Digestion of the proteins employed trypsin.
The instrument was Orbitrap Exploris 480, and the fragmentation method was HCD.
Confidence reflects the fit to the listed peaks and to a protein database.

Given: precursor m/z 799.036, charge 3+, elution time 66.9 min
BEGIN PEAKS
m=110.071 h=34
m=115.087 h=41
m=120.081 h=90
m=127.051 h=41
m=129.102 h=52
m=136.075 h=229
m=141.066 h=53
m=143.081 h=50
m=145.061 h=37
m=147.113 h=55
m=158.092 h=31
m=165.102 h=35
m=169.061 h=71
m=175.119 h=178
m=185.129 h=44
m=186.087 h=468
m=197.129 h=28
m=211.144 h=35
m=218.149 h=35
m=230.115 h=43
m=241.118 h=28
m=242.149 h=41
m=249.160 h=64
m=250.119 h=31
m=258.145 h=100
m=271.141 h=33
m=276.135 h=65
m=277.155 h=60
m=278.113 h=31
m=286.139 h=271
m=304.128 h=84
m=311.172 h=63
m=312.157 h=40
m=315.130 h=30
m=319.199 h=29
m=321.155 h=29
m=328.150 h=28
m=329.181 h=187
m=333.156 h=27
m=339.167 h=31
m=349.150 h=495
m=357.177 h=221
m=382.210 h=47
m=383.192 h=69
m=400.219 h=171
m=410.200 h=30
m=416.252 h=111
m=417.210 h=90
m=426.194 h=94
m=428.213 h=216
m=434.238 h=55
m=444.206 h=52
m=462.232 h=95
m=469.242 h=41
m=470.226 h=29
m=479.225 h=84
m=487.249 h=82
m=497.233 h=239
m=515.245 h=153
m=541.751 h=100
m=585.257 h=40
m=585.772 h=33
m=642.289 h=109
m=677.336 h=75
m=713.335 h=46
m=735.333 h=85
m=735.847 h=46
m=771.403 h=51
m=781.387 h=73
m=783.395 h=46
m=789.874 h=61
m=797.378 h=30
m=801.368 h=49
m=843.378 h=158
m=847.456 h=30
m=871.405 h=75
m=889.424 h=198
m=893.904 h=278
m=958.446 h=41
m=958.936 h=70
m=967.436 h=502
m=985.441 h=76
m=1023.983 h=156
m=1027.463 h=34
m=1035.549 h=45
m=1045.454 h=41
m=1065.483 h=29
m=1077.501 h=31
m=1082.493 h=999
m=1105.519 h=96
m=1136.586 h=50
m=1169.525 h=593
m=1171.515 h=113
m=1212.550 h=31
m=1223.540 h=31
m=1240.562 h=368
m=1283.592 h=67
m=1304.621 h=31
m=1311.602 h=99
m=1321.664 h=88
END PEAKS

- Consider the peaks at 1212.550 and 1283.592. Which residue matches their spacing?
  The difference is 71.042, which corresponds to alanine (A), residue mass 71.037.

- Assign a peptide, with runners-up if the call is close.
  #1 ANYLFTSESVAEGHPDKVC[Carbamidomethyl]DR (prob. 99%)

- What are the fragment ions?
  * 110.07 = immonium H
* 120.08 = immonium F
* 136.08 = immonium Y
* 158.09 = a2
* 169.06 = b2-NH3
* 175.12 = y1
* 186.09 = b2
* 258.15 = int. SVA
* 321.16 = a3
* 339.17 = y5 2+
* 349.15 = b3
* 357.18 = int. VAEG
* 434.24 = a4
* 462.23 = b4
* 642.29 = y11 2+
* 677.34 = y5
* 735.33 = y13 2+
* 797.38 = b7
* 843.38 = y15 2+
* 871.41 = y7-H2O
* 889.42 = y7
* 893.90 = y16 2+
* 958.45 = y17-H2O 2+
* 958.94 = y17-NH3 2+
* 967.44 = y17 2+
* 1023.98 = y18 2+
* 1065.48 = y9-H2O
* 1105.52 = y19 2+
* 1212.55 = y10
* 1283.59 = y11

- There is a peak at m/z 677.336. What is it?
  The ion observed at m/z 677.336 is y5. It represents the last 5 residues (KVCDR), charge 1+.

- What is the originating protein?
  Methionine adenosyltransferase (metK, Q1MMC2, Rhizobium johnstonii), residues 3 to 23; the same sequence is also encoded elsewhere (other genes: 10).